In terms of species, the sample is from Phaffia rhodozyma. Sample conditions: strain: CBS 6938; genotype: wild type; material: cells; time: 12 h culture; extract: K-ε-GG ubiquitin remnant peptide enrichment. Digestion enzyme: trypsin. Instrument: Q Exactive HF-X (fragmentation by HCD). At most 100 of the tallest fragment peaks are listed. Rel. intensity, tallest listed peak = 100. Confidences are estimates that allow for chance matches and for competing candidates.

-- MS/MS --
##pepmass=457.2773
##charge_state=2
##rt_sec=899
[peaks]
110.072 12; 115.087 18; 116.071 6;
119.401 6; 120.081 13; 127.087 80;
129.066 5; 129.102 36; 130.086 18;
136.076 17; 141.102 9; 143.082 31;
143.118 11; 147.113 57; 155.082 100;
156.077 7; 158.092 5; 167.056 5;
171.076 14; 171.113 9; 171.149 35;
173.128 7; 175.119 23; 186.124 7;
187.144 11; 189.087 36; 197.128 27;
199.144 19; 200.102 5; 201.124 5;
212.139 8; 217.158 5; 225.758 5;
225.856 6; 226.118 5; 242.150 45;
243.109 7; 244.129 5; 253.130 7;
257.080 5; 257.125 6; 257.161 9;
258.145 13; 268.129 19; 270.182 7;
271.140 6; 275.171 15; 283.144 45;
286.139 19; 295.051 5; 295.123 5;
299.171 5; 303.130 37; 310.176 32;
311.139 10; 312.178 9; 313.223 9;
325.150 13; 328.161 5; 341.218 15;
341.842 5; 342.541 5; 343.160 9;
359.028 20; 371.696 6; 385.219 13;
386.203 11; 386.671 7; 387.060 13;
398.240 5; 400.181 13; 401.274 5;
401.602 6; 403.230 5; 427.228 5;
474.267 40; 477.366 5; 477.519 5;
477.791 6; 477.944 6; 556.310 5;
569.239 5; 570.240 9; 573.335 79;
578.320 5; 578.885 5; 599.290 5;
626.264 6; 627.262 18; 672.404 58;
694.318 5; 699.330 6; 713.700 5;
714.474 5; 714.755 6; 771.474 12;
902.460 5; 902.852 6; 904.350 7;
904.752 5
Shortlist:
#1 AAVVVAQQK	99%
Elemental formula: C40H72N12O12
Calculated mass: 912.5393 Da
Precursor mass error: +0.9 ppm
Cleavages seen: 7 of 8
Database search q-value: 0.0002
Protein match: Multifunctional fusion protein (A0A0F7STK2)
Protein positions: 469-477
Protein's organism: Phaffia rhodozyma
Observed mass: 912.540 Da
Marked peaks: 147.113: y1 +K, 275.171: y2 +Q, 403.230: y3 +Q, 474.267: y4 +A, 573.335: y5 +V, 672.404: y6 +V, 771.474: y7 +V, 143.082: b2 +AA, 242.150: b3 +V, 341.218: b4 +V, 129.102: y1-18, 130.086: y1-17, 257.161: y2-18, 258.145: y2-17, 385.219: y3-18, 386.203: y3-17, 556.310: y5-17, 115.087: a2, 313.223: a4, 270.182: int. AVV, 299.171: int. VAQ, 328.161: int. AQQ, 398.240: int. VVAQ, 427.228: int. VAQQ